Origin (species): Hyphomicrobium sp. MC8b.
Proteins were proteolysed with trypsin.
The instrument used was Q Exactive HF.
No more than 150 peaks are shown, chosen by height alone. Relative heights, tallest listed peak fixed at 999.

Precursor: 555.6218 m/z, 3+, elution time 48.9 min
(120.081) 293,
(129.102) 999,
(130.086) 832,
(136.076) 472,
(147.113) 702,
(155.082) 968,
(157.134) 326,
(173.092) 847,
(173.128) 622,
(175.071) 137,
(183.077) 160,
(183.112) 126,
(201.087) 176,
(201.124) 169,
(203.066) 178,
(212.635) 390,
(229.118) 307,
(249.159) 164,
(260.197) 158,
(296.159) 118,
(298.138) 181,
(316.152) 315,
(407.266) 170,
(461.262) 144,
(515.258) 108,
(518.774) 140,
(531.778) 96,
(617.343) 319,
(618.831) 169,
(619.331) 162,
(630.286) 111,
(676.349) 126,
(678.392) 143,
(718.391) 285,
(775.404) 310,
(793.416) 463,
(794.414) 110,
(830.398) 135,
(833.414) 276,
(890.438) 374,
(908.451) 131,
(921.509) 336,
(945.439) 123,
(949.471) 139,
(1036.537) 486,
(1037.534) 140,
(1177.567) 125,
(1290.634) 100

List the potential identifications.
{"EALDSLDKDRDFLK": "secure, 99%"}

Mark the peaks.
ion	m/z
y1-H2O+	129.102
a2+	173.092
y1-NH3+	130.086
y1+	147.113
SL-CO internal	173.128
y8+	1036.537
y6+	793.416
y7+	921.509
LDS internal	316.152
y6-H2O+	775.404
LD internal	229.118
immonium F	120.081
LDS-H2O internal	298.138
DS internal	203.066
b2+	201.087
y3+	407.266
SL internal	201.124
y10++	618.831
y10++ isotope	619.331
b2-H2O+	183.077
y2+	260.197
y7++	461.262
y5+	678.392
y8++	518.774
y8+ isotope	1037.534
DS-CO internal	175.071
SL-H2O internal	183.112
y11++	676.349
b3-H2O+	296.159
y6+ isotope	794.414
DKDR internal	515.258